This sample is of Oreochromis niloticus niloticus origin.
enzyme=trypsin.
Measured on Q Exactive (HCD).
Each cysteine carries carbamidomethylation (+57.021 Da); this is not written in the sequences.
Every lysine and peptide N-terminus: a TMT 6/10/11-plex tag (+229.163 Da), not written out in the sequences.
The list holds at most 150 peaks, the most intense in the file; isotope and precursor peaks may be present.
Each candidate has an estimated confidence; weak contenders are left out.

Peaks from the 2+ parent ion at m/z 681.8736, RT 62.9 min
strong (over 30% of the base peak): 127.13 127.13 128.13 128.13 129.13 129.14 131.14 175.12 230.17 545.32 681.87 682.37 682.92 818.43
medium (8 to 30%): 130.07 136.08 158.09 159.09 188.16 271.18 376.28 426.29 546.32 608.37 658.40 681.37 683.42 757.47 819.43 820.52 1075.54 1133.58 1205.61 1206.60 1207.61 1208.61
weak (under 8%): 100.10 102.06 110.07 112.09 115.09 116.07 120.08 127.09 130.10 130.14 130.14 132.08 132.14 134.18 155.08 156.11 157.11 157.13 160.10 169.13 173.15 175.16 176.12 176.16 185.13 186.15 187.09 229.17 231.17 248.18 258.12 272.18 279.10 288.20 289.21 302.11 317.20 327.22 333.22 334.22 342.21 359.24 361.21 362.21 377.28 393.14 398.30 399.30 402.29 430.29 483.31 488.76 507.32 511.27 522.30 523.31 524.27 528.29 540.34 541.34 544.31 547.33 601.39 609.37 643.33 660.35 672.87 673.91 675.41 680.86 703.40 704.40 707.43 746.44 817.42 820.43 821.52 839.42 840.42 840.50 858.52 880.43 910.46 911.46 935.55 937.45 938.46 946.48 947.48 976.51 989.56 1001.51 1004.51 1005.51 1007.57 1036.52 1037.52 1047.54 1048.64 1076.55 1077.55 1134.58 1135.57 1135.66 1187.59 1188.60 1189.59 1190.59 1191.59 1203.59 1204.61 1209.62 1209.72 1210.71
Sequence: PVGGYDWALR
Match confidence: 0.99
PTMs: only the fixed ones
Monoisotopic mass: 1361.7295 Da
Mass error: +2.3 ppm
Explained intensity: 72%
Backbone bonds with an ion: 9 of 9
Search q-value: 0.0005
Species: Oreochromis niloticus
Precursor neutral mass: 1361.733 Da
Fragment annotation: 112.09 [Imm-R-NH3], 127.13 [reporter ion], 127.13 [reporter ion], 128.13 [reporter ion], 128.13 [reporter ion], 129.13 [reporter ion], 129.14 [reporter ion], 130.14 [reporter ion], 130.14 [reporter ion], 131.14 [reporter ion], 132.14 [reporter ion M+1], 136.08 [Imm-Y], 157.11 [y1-H2O], 157.13 [int(AL-CO)], 158.09 [y1-NH3], 159.09 [Imm-W], 160.10 [Imm-W M+1], 175.12 [y1], 176.12 [y1 M+1], 185.13 [int(AL)], 230.17 [cleaved tag], 231.17 [cleaved tag M+1], 258.12 [int(WA)], 271.18 [y2-NH3], 272.18 [y2-NH3 M+1], 279.10 [int(YD)], 288.20 [y2], 302.11 [int(DW)], 327.22 [b1], 342.21 [y3-NH3], 359.24 [y3], 393.14 [int(GGYD)], 398.30 [a2], 399.30 [a2 M+1], 426.29 [b2], 483.31 [b3], 528.29 [y4-NH3], 540.34 [b4], 541.34 [b4 M+1], 545.32 [y4], 546.32 [y4 M+1], 547.33 [y4 M+2], 643.33 [y5-NH3], 660.35 [y5], 672.87 [p-H2O++], 675.41 [a5], 681.87 [p++], 682.37 [p++ M+1], 703.40 [b5], 704.40 [b5 M+1], 818.43 [b6], 819.43 [b6 M+1], 820.43 [b6 M+2], 880.43 [y7], 937.45 [y8], 938.46 [y8 M+1], 976.51 [a7], 1004.51 [b7], 1005.51 [b7 M+1], 1036.52 [y9], 1037.52 [y9 M+1], 1047.54 [a8], 1075.54 [b8], 1076.55 [b8 M+1], 1077.55 [b8 M+2]